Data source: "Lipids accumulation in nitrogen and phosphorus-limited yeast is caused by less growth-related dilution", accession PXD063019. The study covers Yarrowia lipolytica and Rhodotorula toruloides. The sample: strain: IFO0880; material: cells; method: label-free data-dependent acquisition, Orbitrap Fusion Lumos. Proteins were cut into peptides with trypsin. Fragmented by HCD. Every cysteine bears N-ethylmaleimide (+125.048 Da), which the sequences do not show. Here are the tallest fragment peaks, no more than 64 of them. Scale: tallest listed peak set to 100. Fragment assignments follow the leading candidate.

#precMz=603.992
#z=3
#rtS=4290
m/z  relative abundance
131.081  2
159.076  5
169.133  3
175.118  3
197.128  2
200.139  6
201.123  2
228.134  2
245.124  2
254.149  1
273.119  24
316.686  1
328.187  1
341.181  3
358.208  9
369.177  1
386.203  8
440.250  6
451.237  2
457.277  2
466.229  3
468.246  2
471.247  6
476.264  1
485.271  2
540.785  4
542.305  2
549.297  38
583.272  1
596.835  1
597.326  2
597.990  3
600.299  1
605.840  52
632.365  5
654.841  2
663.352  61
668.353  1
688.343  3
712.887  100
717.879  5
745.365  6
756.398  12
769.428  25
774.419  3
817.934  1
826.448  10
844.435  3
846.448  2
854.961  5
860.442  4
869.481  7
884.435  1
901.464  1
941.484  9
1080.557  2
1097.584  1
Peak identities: none made
Leading candidate: unidentified